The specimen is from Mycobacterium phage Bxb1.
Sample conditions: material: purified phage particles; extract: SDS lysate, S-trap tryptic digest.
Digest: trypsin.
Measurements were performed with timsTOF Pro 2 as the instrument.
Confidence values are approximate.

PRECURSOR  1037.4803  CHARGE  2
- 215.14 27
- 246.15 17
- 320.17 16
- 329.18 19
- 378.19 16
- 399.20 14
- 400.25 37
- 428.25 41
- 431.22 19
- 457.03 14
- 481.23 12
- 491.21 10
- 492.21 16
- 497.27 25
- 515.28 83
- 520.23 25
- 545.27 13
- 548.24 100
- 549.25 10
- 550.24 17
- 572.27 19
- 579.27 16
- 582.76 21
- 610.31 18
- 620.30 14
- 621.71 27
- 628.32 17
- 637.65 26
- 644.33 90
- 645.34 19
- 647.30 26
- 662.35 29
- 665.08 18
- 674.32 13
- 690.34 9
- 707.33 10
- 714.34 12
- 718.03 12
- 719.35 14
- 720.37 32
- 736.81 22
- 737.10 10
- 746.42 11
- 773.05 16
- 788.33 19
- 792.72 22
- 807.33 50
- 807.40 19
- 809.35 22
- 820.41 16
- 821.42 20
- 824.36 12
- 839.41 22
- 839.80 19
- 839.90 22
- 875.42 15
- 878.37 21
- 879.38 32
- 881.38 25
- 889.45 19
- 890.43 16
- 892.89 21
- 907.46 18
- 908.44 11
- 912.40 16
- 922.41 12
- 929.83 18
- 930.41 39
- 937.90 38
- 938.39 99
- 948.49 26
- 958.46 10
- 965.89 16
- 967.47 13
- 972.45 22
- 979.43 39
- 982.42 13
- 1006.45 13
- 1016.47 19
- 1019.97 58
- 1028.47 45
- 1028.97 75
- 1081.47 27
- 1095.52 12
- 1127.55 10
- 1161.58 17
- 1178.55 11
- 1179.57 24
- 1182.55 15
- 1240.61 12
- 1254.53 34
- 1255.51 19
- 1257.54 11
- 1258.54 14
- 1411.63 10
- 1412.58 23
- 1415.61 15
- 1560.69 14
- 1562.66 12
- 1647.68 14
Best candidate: TLNVSFGTSSTTAC[+57.0215]VGNDSR, very strong, 99%
Precursor error: +1.3 ppm; Bond coverage: 14 of 19; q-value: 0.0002; Protein match: Minor tail protein gp31 C-terminal domain-containing protein (4, Q9B0B7); Position in protein: 267-286; Taxon: Mycobacterium phage; Measured neutral mass: 2072.946 Da; Residues the ladder does not order: T1-L2, S10-T11, N17-R20
Fragment matches: y4 at 491.21, y5 at 548.24, y6 at 647.30, y7 at 807.33, y8 at 878.37, y9 at 979.43, y12 at 1254.53, y14 at 1412.58, y18^2+ at 930.41, b2 at 215.14, b3 at 329.18, b4 at 428.25, b5 at 515.28, b6 at 662.35, b7 at 719.35, b8 at 820.41, b9 at 907.46, b11 at 1095.52, b5-18 at 497.27, b6-18 at 644.33, b9-18 at 889.45, b9-17 at 890.43, b12-18 at 1178.55, b12-17 at 1179.57, a4 at 400.25, precursor-18^2+ at 1028.47, precursor-17^2+ at 1028.97